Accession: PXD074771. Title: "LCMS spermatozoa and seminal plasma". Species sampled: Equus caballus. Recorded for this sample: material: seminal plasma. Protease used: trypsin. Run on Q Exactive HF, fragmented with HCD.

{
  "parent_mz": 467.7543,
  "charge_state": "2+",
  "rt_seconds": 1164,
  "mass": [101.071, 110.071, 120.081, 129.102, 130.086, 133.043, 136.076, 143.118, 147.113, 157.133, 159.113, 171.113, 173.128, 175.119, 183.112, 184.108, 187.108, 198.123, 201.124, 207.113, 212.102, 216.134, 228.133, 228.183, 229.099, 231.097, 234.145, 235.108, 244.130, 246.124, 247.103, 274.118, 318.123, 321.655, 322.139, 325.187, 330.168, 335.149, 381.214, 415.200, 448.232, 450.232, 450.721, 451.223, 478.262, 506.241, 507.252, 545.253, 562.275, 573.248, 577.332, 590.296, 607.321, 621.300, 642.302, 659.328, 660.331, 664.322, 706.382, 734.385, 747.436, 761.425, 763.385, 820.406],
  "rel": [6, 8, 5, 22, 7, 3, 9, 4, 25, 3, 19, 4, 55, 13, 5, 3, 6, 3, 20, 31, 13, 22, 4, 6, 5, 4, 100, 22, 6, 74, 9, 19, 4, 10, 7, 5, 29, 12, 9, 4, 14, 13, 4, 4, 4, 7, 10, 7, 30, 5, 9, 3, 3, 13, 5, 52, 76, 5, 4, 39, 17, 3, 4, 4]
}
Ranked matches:
#1 TVLNSC(cam)LK (98%)
Elemental formula: C39H71N11O13S
Calculated mass: 933.4954 Da
Precursor error: -1.4 ppm
Matched intensity: 21%
Bond coverage: 4 of 7
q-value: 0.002
Termini: one end was not made by the enzyme
Stretches of unproven order: T1-V2, S5-L7
Identified fragments:
- 129.10: y1-H2O+
- 130.09: y1-NH3+
- 133.04: imm. C(cam)
- 147.11: y1+
- 173.13: a2+
- 183.11: b2-H2O+
- 201.12: b2+
- 507.25: y4+
- 621.30: y5+
- 734.39: y6+